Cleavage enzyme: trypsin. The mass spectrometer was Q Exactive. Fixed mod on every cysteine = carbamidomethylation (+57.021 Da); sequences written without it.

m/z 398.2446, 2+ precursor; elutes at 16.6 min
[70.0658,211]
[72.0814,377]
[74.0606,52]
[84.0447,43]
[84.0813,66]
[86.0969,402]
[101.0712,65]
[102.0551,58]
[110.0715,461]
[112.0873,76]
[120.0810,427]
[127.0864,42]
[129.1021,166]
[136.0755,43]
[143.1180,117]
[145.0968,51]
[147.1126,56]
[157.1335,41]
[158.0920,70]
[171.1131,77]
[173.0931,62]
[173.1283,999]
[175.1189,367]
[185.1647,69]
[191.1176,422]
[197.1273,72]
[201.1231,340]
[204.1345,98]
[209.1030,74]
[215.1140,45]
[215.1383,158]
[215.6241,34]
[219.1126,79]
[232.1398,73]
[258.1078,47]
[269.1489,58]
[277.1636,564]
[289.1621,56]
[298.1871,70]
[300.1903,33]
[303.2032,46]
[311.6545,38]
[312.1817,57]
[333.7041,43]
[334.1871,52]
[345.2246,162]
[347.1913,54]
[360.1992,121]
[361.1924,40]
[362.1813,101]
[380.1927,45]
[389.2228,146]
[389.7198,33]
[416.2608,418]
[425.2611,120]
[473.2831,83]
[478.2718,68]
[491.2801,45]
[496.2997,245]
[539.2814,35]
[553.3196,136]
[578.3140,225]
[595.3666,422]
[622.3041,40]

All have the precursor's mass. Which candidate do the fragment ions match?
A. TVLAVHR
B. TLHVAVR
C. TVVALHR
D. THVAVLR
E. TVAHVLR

(C)
Matched b and y ion counts: 5 for A, 3 for B, 7 for C, 1 for D and 4 for E.

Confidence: 0.99
Fragment ions: {"175.12": "y(1)", "425.26": "y(3)", "496.30": "y(4)", "595.37": "y(5)", "298.19": "y(5)++", "201.12": "b(2)", "300.19": "b(3)", "158.09": "y(1)-NH3", "74.06": "a(1)", "173.13": "a(2)", "143.12": "VA-CO internal", "171.11": "VA internal", "72.08": "immonium V", "86.10": "immonium L/I", "110.07": "immonium H", "112.09": "immonium R-NH3"}
Looks chimeric with: DRHGVGVLAGGR [z=3] - y(2) 232.14, y(3) 289.16, y(4) 360.20, y(5) 473.28, b(6) 622.30